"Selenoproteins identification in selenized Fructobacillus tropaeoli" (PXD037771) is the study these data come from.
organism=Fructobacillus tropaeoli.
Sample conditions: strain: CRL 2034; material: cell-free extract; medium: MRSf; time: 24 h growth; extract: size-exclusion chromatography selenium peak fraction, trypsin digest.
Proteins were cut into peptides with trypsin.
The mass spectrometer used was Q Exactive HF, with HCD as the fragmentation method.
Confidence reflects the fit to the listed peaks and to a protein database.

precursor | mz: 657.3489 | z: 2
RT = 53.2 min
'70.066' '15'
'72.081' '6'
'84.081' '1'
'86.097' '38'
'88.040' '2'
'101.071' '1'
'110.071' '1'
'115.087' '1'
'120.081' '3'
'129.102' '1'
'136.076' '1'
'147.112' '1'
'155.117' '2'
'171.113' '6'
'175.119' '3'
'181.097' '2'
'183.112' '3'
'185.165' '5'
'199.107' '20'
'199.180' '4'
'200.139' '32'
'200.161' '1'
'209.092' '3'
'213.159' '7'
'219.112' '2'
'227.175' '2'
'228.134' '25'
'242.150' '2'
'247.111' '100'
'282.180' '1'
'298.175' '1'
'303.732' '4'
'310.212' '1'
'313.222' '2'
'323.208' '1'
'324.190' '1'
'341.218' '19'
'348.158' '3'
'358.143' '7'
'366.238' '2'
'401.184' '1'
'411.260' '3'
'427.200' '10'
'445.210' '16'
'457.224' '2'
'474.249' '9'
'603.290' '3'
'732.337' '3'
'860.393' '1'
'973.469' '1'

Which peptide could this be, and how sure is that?
NLILQEEPMAR
Confidence: very strong, 99%

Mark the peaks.
175.119 -> y1+, 474.249 -> y4+, 603.290 -> y5+, 732.337 -> y6+, 860.393 -> y7+, 973.469 -> y8+, 228.134 -> b2+, 341.218 -> b3+, 457.224 -> y4-NH3+, 323.208 -> b3-H2O+, 324.190 -> b3-NH3+, 200.139 -> a2+, 313.222 -> a3+, 199.180 -> internal LI-CO, 227.175 -> internal LI, 242.150 -> internal LQ, 358.143 -> internal EPM, 70.066 -> Imm-P, 86.097 -> Imm-L/I, 101.071 -> Imm-Q

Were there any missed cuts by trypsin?
No.

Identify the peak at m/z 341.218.
Peak at m/z 341.218, assigned b3+: the first 3 residues (NLI), charge 1+.

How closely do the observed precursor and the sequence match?
The m/z should be 657.3477 in theory, so the error is +1.8 ppm.